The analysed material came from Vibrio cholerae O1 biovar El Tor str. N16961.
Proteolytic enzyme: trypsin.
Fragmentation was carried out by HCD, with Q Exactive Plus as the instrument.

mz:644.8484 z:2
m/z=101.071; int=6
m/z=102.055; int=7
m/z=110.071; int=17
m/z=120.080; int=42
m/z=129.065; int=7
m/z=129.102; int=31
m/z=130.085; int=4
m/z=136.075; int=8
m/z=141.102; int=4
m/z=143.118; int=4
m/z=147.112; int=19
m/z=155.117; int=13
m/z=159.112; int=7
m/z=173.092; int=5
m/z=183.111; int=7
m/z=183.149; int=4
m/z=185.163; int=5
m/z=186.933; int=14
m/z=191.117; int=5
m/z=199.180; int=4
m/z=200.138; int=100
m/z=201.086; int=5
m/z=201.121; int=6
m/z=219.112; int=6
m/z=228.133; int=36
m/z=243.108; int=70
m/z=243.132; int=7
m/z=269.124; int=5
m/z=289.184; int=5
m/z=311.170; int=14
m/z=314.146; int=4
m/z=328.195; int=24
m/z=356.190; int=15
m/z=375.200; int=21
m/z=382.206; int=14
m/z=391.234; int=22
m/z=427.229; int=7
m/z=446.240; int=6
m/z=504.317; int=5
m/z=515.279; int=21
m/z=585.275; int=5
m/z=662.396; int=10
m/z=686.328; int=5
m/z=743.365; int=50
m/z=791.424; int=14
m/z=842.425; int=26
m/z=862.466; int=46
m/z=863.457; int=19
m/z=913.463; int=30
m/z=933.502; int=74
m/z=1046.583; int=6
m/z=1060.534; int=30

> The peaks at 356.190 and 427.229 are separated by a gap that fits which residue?
The two peaks differ by 71.039; this matches alanine (A), residue mass 71.037.

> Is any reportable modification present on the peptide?
The answer is no.

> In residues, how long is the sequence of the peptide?
13 residues in total.

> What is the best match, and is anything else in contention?
AGNIAAEGTIMIK
Confidence: very high
Other contenders: -

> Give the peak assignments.
147.112 [y1], 391.234 [y3], 504.317 [y4], 662.396 [y6], 791.424 [y7], 862.466 [y8], 933.502 [y9], 1046.583 [y10], 129.065 [b2], 243.108 [b3], 356.190 [b4], 427.229 [b5], 129.102 [y1-H2O], 130.085 [y1-NH3], 515.279 [y10-NH3^2+], 101.071 [a2], 328.195 [a4], 102.055 [imm. E]

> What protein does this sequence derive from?
Elongation factor Ts (tsf, Q9KPV3), residues 52 to 64.

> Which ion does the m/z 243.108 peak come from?
It is b3 at m/z 243.108: the first 3 residues (AGN), charge 1+.

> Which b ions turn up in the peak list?
b2, b3, b4 and b5.